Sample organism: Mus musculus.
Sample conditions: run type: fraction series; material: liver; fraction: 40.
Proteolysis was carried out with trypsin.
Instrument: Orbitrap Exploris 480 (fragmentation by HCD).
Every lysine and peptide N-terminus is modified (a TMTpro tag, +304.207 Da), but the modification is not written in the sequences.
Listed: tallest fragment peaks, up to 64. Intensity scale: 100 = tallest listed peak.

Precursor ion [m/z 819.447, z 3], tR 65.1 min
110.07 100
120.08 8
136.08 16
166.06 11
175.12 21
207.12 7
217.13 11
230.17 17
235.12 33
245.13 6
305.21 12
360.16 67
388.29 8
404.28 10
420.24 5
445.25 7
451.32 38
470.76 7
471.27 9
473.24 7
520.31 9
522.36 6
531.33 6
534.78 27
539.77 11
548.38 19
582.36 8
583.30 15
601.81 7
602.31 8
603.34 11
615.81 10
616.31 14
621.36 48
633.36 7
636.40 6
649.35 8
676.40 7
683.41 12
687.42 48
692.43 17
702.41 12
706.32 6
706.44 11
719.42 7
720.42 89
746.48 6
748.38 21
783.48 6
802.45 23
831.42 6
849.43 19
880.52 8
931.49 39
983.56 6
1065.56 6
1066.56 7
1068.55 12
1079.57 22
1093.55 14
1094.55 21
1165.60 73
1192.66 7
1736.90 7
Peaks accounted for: 175.12 is y1 +R, 531.33 is y5, 687.42 is y7 +GV, 802.45 is y8 +D, 931.49 is y9 +E, 1068.55 is y10 +H, 534.78 is y10^2+, 1165.60 is y11 +P, 583.30 is y11^2+, 1736.90 is y16, 520.31 is b2 +TN, 621.36 is b3 +T, 720.42 is b4 +V, 1079.57 is b7 +PFD, 1192.66 is b8 +L, 603.34 is b3-H2O, 702.41 is b4-H2O, 692.43 is a4, 207.12 is internal-PH-CO, 217.13 is internal-PF-CO, 235.12 is internal-PH, 245.13 is internal-PF, 360.16 is internal-PFD, 445.25 is internal-TVPF, 473.24 is internal-PFDL, 110.07 is immonium H, 120.08 is immonium F, 305.21 is intact tag
Candidate peptides: {"TNTVPFDLVPHEDGVAVSVR": "very high, 99%"}
Modified residues: only the fixed ones; Molecular formula: C103[13C]7H175N27[15N]2O34; Bond coverage: 12 of 19; Organism: Mus musculus; Order not fixed by the main ion series: T1-N2, P5-D7, G14-V15, A16-V19